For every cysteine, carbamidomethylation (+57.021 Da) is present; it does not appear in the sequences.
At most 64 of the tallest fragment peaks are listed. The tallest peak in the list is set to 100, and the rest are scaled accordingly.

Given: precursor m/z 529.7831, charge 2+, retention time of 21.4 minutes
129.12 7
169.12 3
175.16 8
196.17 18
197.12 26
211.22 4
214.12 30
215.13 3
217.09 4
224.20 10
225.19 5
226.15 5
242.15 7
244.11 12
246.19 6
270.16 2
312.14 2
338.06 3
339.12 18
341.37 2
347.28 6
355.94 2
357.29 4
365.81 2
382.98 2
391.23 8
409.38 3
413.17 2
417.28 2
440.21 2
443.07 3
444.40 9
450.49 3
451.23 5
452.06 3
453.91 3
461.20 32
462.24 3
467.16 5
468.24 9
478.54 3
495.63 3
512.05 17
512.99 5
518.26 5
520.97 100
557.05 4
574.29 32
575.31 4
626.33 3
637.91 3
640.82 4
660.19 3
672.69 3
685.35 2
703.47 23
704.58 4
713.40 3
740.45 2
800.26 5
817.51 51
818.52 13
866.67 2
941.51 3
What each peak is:
175.16	y1 +R
246.19	y2 +A
347.28	y3 +T
461.20	y4 +N
574.29	y5 +I
703.47	y6 +E
817.51	y7 +N
242.15	b2 +QI
444.40	y4-NH3
685.35	y6-H2O
224.20	b2-H2O
339.12	b3-NH3
467.16	b4-H2O
468.24	b4-NH3
214.12	a2
520.97	p-H2O²⁺
462.24	y4 iso1
575.31	y5 iso1
704.58	y6 iso1
818.52	y7 iso1
ID: QINEINTAR
ID confidence: 99%
Modified residues: none; Molecular formula: C43H75N15O16; Matched intensity: 64%; Backbone bonds with an ion: 7 of 8; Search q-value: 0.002; Order not shown by the fragments: Q1-I2

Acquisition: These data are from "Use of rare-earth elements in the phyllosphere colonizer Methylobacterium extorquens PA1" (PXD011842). The sample analysed here came from Methylorubrum extorquens PA1. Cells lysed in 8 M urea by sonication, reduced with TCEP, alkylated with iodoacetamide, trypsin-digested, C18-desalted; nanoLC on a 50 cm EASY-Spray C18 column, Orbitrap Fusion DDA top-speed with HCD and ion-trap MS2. Recorded for this sample: strain: PA1; material: bacterial cells; setting: in planta (Arabidopsis thaliana phyllosphere). The proteins underwent trypsin digestion. The fragmentation method was HCD, and the measurements were made on Orbitrap Fusion. Fragment m/z values are accurate only to about 0.5.